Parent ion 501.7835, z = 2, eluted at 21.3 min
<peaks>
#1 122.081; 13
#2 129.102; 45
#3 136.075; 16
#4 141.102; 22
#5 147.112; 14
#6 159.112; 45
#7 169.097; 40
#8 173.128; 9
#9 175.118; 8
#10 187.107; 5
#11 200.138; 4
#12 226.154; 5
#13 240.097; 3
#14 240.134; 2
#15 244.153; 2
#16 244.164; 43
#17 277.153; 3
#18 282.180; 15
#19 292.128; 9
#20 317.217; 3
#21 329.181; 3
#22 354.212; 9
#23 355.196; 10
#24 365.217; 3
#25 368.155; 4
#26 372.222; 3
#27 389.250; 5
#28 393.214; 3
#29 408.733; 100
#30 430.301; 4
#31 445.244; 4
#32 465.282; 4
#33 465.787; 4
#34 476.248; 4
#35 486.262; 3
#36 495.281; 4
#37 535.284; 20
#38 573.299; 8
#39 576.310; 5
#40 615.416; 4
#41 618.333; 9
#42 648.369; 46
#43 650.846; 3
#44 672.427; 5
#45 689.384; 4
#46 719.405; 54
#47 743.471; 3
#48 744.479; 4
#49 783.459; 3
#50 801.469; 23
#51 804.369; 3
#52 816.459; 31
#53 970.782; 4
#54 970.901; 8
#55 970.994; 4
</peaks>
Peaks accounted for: 147.112 is y1 +K, 244.164 is y2 +P, 372.222 is y3 +Q, 535.284 is y4 +Y, 648.369 is y5 +I, 719.405 is y6 +A, 816.459 is y7 +P, 408.733 is y7²⁺, 187.107 is b2 +SV, 355.196 is b4 +PA, 129.102 is y1-H2O, 226.154 is y2-H2O, 354.212 is y3-H2O, 169.097 is b2-H2O, 159.112 is a2, 277.153 is int IY, 282.180 is int PAI, 292.128 is int YQ, 445.244 is int PAIY, 476.248 is int AIYQ, 573.299 is int PAIYQ, 136.075 is imm Y
Top candidate: SVPAIYQPK
Reliability: 99%
Other possibilities: n/a
Molecular formula: C47H75N11O13 | Calculated monoisotopic mass: 1001.5546 Da | Share of listed intensity explained: 74% | Backbone bonds with an ion: 7 of 8 | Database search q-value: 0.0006 | Source protein: KH domain-containing protein (SS50377_17895, V6LE74) | Organism: Spironucleus salmonicida | Residues the ladder does not order: S1-V2
Likely interfering peptide: AKEEILGIK, 2+, precursor 500.81. Ions: 200.138 is b2, 317.217 is y3, 329.181 is b3, 430.301 is y4, 672.427 is y6, 801.469 is y7

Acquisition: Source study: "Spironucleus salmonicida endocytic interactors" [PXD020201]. Sample species: Spironucleus salmonicida. The digestion used trypsin. Spectra from Orbitrap Fusion Lumos.